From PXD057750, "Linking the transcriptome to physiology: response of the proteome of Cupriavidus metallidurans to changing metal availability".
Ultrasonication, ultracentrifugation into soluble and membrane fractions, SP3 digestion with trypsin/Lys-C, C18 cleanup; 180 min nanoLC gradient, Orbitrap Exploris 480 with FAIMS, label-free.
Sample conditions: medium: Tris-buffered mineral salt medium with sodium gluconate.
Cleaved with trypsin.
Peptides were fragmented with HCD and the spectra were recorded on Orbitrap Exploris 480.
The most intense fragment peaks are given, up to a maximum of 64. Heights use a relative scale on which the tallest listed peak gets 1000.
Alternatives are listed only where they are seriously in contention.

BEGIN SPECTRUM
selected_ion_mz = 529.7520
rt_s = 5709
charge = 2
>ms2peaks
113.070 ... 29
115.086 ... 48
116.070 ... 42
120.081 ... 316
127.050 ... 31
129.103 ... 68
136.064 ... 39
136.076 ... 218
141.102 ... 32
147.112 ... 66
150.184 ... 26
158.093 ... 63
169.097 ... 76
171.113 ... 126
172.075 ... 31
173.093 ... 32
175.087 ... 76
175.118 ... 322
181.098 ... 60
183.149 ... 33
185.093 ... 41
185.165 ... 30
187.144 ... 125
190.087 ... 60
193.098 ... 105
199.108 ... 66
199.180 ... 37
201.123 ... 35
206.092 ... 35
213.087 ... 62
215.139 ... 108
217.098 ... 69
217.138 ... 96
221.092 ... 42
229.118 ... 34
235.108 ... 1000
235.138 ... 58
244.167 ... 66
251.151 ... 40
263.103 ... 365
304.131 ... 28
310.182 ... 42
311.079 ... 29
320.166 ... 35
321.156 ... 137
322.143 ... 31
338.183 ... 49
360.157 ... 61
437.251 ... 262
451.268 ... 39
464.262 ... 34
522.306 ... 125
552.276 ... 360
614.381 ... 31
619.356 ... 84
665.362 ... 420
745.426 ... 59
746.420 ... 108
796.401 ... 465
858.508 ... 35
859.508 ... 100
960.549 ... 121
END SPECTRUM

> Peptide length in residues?
The peptide is 8 residues long.

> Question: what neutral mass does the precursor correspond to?
The expression (m/z − 1.00728) × 2 evaluates to 1057.489 Da.

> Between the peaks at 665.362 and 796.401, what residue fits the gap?
Subtraction gives 131.039, which matches the residue mass of methionine (M) (131.040).

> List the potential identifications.
DFMLDVYR
ID confidence: confident, 99%

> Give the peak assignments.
[(175.118, "y1"), (338.183, "y2"), (437.251, "y3"), (552.276, "y4"), (665.362, "y5"), (796.401, "y6"), (263.103, "b2"), (158.093, "y1-NH3"), (321.156, "y2-NH3"), (235.108, "a2"), (201.123, "internal-LD-CO"), (229.118, "internal-LD"), (360.157, "internal-MLD"), (120.081, "immonium F"), (136.076, "immonium Y")]

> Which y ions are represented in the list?
y1, y2, y3, y4, y5 and y6.

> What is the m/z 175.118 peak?
m/z 175.118 is assigned as y1, that is, the last residue (R), charge 1+.